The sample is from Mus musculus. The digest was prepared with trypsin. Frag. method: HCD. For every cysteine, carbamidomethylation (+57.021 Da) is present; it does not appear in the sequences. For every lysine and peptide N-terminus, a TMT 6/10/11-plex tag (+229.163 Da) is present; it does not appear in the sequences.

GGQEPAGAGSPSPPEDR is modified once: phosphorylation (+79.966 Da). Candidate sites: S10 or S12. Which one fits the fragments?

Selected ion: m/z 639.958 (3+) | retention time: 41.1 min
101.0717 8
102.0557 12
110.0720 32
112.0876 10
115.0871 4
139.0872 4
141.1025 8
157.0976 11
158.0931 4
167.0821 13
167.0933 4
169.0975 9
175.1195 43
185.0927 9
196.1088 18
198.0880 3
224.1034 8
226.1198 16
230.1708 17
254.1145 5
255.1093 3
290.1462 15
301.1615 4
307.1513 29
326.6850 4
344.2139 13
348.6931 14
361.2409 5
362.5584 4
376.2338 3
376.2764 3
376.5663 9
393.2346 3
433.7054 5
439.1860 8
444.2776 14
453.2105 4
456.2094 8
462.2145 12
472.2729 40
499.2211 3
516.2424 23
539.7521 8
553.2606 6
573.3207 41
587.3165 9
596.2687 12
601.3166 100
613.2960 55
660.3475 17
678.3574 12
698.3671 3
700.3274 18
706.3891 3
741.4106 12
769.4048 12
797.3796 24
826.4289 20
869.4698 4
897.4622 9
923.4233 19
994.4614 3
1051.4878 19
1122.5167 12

For y6 at 700.3274 and y7 at 797.3796, S10 gives a match and placement on S12 gives none. Site = S10; peptide = GGQEPAGAGS(+79.97)PSPPEDR.

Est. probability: 0.99
Ion assignments: 175.12 y1 | 290.15 y2 | 516.24 y4 | 613.30 y5 | 307.15 y5²⁺ | 700.33 y6 | 797.38 y7 | 344.21 b2 | 472.27 b3 | 601.32 b4 | 698.37 b5 | 769.40 b6 | 826.43 b7 | 897.46 b8 | 158.09 y1-NH3 | 499.22 y4-NH3 | 596.27 y5-NH3 | 433.71 y8-H3PO4²⁺ | 923.42 y9-H3PO4 | 462.21 y9-H3PO4²⁺ | 994.46 y10-H3PO4 | 1051.49 y11-H3PO4 | 1122.52 y12-H3PO4 | 444.28 a3 | 573.32 a4 | 741.41 a6 | 869.47 a8 | 141.10 internal PA-CO | 157.10 internal PS-CO | 167.08 internal PS-H2O | 169.10 internal PA | 185.09 internal PS | 226.12 internal PAG | 439.19 internal PPED | 101.07 imm. Q | 102.06 imm. E | 112.09 imm. R-NH3 | 230.17 whole tag